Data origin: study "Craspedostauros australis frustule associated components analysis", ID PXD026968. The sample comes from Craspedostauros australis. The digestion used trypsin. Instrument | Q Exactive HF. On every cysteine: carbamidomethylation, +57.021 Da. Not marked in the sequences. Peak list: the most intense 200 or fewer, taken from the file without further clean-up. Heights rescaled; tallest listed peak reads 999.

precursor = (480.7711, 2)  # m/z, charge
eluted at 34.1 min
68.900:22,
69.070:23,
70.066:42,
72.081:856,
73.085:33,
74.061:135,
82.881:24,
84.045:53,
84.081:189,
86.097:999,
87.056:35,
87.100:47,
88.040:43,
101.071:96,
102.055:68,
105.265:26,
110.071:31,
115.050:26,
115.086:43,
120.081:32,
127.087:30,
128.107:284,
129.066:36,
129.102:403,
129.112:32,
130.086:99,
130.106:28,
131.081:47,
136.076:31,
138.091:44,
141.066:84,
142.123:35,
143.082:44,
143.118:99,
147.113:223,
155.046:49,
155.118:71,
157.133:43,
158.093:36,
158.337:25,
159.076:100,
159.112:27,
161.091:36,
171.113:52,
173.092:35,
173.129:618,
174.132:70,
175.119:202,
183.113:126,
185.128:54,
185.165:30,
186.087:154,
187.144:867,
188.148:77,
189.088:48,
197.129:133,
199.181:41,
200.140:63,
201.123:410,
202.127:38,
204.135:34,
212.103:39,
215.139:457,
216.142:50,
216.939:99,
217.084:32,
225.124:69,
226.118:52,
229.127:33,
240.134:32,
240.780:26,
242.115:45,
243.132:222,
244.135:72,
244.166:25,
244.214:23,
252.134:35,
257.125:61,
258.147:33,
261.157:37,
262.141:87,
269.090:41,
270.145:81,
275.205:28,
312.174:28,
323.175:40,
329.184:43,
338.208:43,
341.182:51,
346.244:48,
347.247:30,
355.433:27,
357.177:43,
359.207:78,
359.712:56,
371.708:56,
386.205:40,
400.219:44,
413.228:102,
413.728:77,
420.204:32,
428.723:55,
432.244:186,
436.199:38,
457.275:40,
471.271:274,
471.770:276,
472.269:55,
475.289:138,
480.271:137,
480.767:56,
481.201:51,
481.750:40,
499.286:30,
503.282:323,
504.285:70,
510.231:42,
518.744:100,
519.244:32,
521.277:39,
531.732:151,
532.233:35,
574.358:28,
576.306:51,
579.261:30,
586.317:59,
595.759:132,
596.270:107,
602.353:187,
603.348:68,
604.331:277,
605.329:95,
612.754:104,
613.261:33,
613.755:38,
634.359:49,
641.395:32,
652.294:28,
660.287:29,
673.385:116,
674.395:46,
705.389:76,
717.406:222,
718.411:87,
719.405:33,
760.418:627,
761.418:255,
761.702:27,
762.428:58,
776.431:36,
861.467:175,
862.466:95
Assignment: VTSAVAGLDK (confidence 99%)
Elemental formula: C41H73N11O15
Mass error: -1.2 ppm
Protein's organism: Craspedostauros australis
Order not fixed by the main ion series: none
Peak assignments: 147.113 y1+; 262.141 y2+; 432.244 y4+; 503.282 y5+; 602.353 y6+; 673.385 y7+; 760.418 y8+; 861.467 y9+; 201.123 b2+; 586.317 b7+; 129.102 y1-H2O+; 130.086 y1-NH3+; 371.708 y8-H2O++; 183.113 b2-H2O+; 270.145 b3-H2O+; 341.182 b4-H2O+; 173.129 a2+; 471.770 p-H2O++; 101.071 int AG-CO; 129.066 int AG; 131.081 int SA-CO; 141.066 int SA-H2O; 143.118 int AV-CO; 159.076 int SA; 161.091 int TS-CO; 171.113 int AV; 189.088 int TS; 240.134 int SAV-H2O; 258.147 int SAV; 329.184 int SAVA; 357.177 int AGLD; 72.081 imm. V; 74.061 imm. T; 84.081 imm. K-NH3; 86.097 imm. L/I; 88.040 imm. D; 73.085 imm. V isotope; 87.100 imm. L/I isotope; 130.106 y1-H2O+ isotope; 174.132 a2+ isotope; 202.127 b2+ isotope; 472.269 p-H2O++ isotope; 504.285 y5+ isotope; 761.418 y8+ isotope; 762.428 y8+ 2nd isotope; 862.466 y9+ isotope